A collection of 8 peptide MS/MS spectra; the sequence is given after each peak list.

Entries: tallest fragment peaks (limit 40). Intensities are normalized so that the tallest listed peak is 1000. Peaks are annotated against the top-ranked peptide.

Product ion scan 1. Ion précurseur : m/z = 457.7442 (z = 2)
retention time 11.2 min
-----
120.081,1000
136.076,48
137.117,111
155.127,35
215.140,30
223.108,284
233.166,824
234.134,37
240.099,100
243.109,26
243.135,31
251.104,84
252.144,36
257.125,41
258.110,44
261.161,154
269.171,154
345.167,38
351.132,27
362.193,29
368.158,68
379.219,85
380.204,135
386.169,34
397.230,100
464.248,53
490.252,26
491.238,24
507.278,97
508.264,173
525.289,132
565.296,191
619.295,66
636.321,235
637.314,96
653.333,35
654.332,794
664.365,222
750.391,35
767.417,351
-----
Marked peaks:
120.081 → imm. F
137.117 → y1-H2O
155.127 → y1
215.140 → int. LE-CO
233.166 → a2
240.099 → int. EQ-H2O
243.109 → int. QN
243.135 → int. LE
252.144 → y2-NH3
257.125 → int. QQ
258.110 → int. EQ
261.161 → b2
269.171 → y2
368.158 → int. EQQ-H2O
379.219 → y3-H2O
380.204 → y3-NH3
386.169 → int. EQQ
397.230 → y3
507.278 → y4-H2O
508.264 → y4-NH3
525.289 → y4
636.321 → y5-H2O
654.332 → y5
750.391 → y6-NH3
767.417 → y6
Best hit: FLEQQNK[+8.0142]
ID confidence: 99%
PTMs: a heavy SILAC label on K7 | Monoisotopic mass: 913.4749 Da | Precursor error: -1.1 ppm | Neutral mass: 913.474 Da

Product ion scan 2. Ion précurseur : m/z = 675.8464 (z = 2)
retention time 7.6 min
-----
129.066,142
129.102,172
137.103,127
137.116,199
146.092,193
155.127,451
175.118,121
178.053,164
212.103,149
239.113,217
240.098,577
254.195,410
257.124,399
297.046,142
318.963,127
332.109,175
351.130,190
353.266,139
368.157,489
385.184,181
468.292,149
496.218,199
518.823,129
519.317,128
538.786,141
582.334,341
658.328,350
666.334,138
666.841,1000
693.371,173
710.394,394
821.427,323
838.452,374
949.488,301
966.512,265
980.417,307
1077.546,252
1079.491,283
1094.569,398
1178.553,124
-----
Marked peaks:
137.116 → y1-H2O
155.127 → y1
239.113 → b2-H2O
240.098 → b2-NH3
254.195 → y2
257.124 → b2
353.266 → y3
368.157 → b3-NH3
385.184 → b3
468.292 → y4
496.218 → b4-NH3
538.786 → y9-H2O(2+)
582.334 → y5
666.841 → prec-H2O(2+)
693.371 → y6-NH3
710.394 → y6
821.427 → y7-NH3
838.452 → y7
949.488 → y8-NH3
966.512 → y8
980.417 → b8-H2O
1077.546 → y9-NH3
1079.491 → b9-H2O
1094.569 → y9
1178.553 → b10-H2O
Best hit: QQQQQQNDVVK[+8.0142]
ID confidence: 99%
PTMs: a heavy SILAC label on K11 | Monoisotopic mass: 1349.6779 Da | Precursor error: +0.3 ppm | From protein: Ras-related protein Rab-35 (RAB35, Q15286) | Neutral mass: 1349.678 Da

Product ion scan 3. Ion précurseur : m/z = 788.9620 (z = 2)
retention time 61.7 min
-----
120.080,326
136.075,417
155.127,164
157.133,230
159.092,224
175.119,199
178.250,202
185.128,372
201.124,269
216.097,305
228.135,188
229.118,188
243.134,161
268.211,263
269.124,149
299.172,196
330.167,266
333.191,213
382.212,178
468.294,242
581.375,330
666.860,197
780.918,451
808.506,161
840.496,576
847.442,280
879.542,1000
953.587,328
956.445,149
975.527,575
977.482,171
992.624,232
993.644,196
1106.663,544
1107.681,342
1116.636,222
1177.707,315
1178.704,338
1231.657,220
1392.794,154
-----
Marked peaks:
155.127 → y1
157.133 → a2
185.128 → b2
268.211 → y2
299.172 → int. ANI
382.212 → b4-H2O
468.294 → y4
581.375 → y5
808.506 → y7
879.542 → y8
992.624 → y9
1106.663 → y10
1177.707 → y11
1178.704 → y11 M+1
1392.794 → y13
Best hit: LASQANIAQVLAELK[+8.0142]
ID confidence: 99%
PTMs: a heavy SILAC label on K15 | Monoisotopic mass: 1575.9076 Da | Precursor error: +1.2 ppm | Neutral mass: 1575.909 Da

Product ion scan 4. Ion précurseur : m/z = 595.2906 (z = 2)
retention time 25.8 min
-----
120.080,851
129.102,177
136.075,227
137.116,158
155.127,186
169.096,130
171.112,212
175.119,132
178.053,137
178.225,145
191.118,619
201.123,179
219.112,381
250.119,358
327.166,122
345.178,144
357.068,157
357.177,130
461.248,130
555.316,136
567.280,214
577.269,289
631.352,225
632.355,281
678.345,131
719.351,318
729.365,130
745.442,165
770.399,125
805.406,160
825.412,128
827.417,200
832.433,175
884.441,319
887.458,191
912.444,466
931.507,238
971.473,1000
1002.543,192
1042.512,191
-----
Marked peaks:
120.080 → imm. F
137.116 → y1-H2O
155.127 → y1
191.118 → a2
219.112 → b2
770.399 → y6
827.417 → y7
884.441 → y8
971.473 → y9
1042.512 → y10
Best hit: FASGGC[+57.0215]DNLIK[+8.0142]
ID confidence: 99%
PTMs: carbamidomethylation on C6 and a heavy SILAC label on K11 | Monoisotopic mass: 1188.5689 Da | Precursor error: -1.9 ppm | From protein: Protein SEC13 homolog (SEC13, P55735) | Neutral mass: 1188.567 Da

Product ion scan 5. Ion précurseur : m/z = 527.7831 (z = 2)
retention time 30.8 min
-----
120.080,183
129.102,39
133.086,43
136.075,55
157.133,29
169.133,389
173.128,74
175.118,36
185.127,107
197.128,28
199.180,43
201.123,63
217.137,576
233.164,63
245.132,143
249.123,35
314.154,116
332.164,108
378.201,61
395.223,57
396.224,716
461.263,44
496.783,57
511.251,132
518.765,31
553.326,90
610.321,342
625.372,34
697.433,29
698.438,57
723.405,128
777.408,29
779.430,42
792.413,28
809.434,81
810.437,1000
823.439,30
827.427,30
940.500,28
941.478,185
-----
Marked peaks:
173.128 → int. SI-CO
185.127 → y1
201.123 → int. SI
217.137 → a2
245.132 → b2
314.154 → b3-H2O
332.164 → b3
396.224 → y3
511.251 → y4
610.321 → y5
723.405 → y6
810.437 → y7
941.478 → y8
Best hit: IMSIVDPNR[+10.0083]
ID confidence: 99%
PTMs: a heavy SILAC label on R9 | Monoisotopic mass: 1053.5516 Da | Precursor error: +0.0 ppm | From protein: Alpha-actinin-1 (ACTN1, P12814) | Neutral mass: 1053.552 Da

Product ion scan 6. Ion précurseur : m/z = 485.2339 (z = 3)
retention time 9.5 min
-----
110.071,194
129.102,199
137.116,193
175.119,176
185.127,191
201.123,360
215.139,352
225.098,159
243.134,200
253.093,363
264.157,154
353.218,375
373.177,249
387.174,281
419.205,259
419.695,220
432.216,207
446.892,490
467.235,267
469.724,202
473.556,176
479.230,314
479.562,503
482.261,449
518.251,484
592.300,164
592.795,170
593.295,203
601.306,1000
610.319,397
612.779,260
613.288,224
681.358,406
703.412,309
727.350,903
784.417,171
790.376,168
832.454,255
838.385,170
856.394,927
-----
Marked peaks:
110.071 → imm. H
185.127 → y1
225.098 → a2
253.093 → b2
353.218 → y3
387.174 → b6(2+)
419.205 → b3
446.892 → y11(3+)
469.724 → y8(2+)
479.230 → prec-H2O(3+)
479.562 → prec-NH3(3+)
482.261 → y4
518.251 → y9(2+)
592.795 → y10-NH3(2+)
593.295 → y5-NH3
601.306 → y10(2+)
610.319 → y5
681.358 → y6
727.350 → prec(2+)
Best hit: DHR[+10.0083]PPC[+57.0215]AQEAPR[+10.0083]
ID confidence: 99%
PTMs: a heavy SILAC label on R3, carbamidomethylation on C6 and a heavy SILAC label on R12 | Monoisotopic mass: 1452.6795 Da | Precursor error: +0.2 ppm | From protein: Sequestosome-1 (SQSTM1, Q13501) | Neutral mass: 1452.680 Da

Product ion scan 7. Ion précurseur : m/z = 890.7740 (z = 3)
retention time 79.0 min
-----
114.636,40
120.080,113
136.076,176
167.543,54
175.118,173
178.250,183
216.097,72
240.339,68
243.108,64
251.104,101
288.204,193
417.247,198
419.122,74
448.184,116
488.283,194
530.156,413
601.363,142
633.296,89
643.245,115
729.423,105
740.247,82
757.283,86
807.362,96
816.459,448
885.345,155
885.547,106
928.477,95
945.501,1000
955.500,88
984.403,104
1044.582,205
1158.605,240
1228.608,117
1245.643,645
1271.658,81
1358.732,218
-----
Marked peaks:
136.076 → imm. Y
175.118 → y1
216.097 → int. QS
243.108 → int. NQ
251.104 → b2
288.204 → y2
417.247 → y3
488.283 → y4
530.156 → b4
601.363 → y5
643.245 → b5
729.423 → y6
740.247 → b6-NH3
757.283 → b6
816.459 → y7
885.345 → b7
928.477 → y8-NH3
945.501 → y8
984.403 → b8
1044.582 → y9
1158.605 → y10
1228.608 → y11-NH3
1245.643 → y11
1358.732 → y12
Best hit: YSC[+47.9847]QLNQVQSLISNVESQLAEIR
ID confidence: 85%
PTMs: trioxidation on C3 | Monoisotopic mass: 2669.2967 Da | Precursor error: +1.3 ppm | Neutral mass: 2669.300 Da

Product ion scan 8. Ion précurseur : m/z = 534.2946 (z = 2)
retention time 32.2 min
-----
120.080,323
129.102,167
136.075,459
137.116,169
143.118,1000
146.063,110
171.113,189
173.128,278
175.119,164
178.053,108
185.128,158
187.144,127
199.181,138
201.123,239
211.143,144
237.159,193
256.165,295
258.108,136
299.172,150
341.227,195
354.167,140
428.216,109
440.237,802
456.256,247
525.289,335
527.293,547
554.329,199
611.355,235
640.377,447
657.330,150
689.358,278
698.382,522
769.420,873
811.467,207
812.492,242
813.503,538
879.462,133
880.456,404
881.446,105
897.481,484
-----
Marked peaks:
137.116 → y1-H2O
143.118 → a2
171.113 → b2
185.128 → int. IA
258.108 → int. QE
299.172 → b3
341.227 → y3
428.216 → b4
440.237 → y8-H2O(2+)
456.256 → y4
525.289 → prec-H2O(2+)
527.293 → y5
640.377 → y6
769.420 → y7
879.462 → y8-H2O
880.456 → y8-NH3
897.481 → y8
Best hit: GIQEIADSVK[+8.0142]
ID confidence: 99%
PTMs: a heavy SILAC label on K10 | Monoisotopic mass: 1066.5750 Da | Precursor error: -0.3 ppm | From protein: Pyruvate dehydrogenase protein X component, mitochondrial (PDHX, O00330) | Neutral mass: 1066.575 Da

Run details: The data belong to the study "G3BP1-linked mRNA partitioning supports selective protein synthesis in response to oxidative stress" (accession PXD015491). Sample from Homo sapiens. The study asks how the stress granule nucleator G3BP1 partitions mRNAs and proteins under arsenite-induced oxidative stress in prostate cancer PC-3 cells. For proteomics, APEX proximity labelling compared heavy SILAC cells expressing APEX-G3BP1 with light SILAC cells expressing empty APEX vector, with or without arsenite. Biotinylated proteins were pulled down with streptavidin and the light and heavy samples were mixed per run. Proteolysis: trypsin. The measurements used Orbitrap Fusion Lumos as the mass spectrometer and HCD for fragmentation.